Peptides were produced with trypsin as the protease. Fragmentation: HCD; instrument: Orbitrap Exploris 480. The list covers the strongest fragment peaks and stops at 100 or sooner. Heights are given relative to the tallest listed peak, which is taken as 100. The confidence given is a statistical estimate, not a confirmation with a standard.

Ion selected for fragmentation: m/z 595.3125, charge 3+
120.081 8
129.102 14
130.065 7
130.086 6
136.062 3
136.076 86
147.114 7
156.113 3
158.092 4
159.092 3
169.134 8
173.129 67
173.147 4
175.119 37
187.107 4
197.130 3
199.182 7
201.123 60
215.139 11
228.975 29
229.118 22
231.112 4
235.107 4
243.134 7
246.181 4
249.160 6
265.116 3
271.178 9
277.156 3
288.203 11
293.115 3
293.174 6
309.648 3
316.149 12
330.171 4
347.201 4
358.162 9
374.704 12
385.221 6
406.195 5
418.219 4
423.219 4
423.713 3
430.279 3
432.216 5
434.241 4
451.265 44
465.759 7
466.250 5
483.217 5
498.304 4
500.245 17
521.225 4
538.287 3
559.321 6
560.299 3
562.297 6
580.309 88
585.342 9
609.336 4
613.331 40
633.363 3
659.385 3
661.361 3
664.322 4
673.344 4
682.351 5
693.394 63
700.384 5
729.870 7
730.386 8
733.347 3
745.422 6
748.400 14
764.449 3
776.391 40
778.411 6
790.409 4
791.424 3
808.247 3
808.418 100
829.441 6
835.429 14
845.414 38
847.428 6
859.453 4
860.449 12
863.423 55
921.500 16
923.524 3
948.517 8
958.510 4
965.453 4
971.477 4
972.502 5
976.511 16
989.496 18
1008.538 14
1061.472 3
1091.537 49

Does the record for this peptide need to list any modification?
None.

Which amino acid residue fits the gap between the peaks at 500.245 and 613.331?
Here the gap is 113.086, a match for leucine or isoleucine (L/I) with its residue mass of 113.084.

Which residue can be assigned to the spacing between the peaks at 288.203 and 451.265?
The distance between the peaks is 163.062, which fits the residue mass of tyrosine (Y), 163.063.

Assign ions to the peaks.
136.076	Y immonium
158.092	y1-17
175.119	y1
201.123	a2
215.139	internal IE-28
229.118	b2
243.134	internal IE
249.160	internal LY-28
265.116	internal EY-28
271.178	y2-17
277.156	internal LY
288.203	y2
293.115	internal EY
316.149	internal SLD
347.201	y5(2+)
358.162	internal DIE
385.221	b3
406.195	internal IEY
432.216	b7(2+)
434.241	y3-17
451.265	y3
483.217	b4-17
498.304	internal IRDL
500.245	b4
521.225	internal DIEY
562.297	y4-18
580.309	y4
613.331	b5
693.394	y5
748.400	a6
776.391	b6
778.411	y12(2+)
790.409	y6-18
808.418	y6
835.429	a7
845.414	b7-18
863.423	b7
921.500	y7
948.517	a8
976.511	b8
1008.538	y8
1091.537	b9

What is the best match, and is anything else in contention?
DIRDLYSLDIEYLR
ID confidence: 99%

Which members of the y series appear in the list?
y1, y2, y3, y4, y5, y6, y7, y8 and y12.

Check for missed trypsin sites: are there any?
The missed-cleavage count is 1, with no cut after R3.

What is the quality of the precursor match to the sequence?
theoretical_mz=595.3123; error=+0.3 ppm.

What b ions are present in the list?
b2, b3, b4, b5, b6, b7, b8 and b9.